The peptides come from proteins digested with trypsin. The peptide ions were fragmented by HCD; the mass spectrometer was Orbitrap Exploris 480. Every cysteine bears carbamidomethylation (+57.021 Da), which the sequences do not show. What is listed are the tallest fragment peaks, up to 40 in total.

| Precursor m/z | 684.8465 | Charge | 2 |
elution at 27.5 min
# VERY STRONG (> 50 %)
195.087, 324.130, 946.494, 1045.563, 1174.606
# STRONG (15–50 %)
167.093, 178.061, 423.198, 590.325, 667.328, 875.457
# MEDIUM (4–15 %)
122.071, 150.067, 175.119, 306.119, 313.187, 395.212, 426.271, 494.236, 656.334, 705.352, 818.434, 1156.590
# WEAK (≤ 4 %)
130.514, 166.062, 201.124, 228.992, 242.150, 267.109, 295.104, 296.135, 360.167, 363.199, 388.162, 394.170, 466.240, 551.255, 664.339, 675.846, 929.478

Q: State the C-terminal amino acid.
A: Arginine, written R.

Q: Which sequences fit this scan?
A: GHEVAGIDNLSTR (confident)

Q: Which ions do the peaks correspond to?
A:
ion	m/z
y1	175.119
y3	363.199
y5	590.325
y6	705.352
y7	818.434
y8	875.457
y9	946.494
y10	1045.563
y11	1174.606
y12 2+	656.334
b2	195.087
b3	324.130
b4	423.198
b5	494.236
b6	551.255
b7	664.339
y11-H2O	1156.590
b3-H2O	306.119
a2	167.093
a3	296.135
a5	466.240
prec-H2O 2+	675.846
int. LS	201.124
int. AGI	242.150
int. HE	267.109

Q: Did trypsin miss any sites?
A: It has none.

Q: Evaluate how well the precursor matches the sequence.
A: Referenced to the computed m/z of 684.8469, the error is -0.7 ppm.